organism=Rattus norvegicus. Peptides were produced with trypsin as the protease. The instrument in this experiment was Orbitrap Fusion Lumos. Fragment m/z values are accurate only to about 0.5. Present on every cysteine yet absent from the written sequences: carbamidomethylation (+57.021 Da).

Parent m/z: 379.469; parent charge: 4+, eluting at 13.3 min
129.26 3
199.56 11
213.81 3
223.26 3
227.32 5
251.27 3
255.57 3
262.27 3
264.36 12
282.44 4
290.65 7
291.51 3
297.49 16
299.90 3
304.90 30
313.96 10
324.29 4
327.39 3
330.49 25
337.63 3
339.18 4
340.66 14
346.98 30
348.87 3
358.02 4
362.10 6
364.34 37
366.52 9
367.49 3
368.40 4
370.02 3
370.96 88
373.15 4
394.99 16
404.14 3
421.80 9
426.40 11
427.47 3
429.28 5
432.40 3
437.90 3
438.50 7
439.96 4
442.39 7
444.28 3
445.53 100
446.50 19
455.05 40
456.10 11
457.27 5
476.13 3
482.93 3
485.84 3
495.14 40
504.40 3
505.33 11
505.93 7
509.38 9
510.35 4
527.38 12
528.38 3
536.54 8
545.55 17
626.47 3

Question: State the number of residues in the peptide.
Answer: 13 residues.

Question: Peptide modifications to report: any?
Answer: None to report.

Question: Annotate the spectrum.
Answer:
394.99  y6++
445.53  y7++ +T
297.49  y7+++
495.14  y8++ +V
330.49  y8+++
545.55  y9++ +T
426.40  b4+
527.38  b5+ +T
264.36  b5++
626.47  b6+ +V
313.96  b6++
364.34  b7++ +T
509.38  b5-H2O+
304.90  b6-H2O++
427.47  b4+ isotope
528.38  b5+ isotope

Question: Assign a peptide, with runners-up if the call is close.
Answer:
  KTPVTVTLKENER - 98%

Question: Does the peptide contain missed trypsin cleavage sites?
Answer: 2, located after K1 and K9.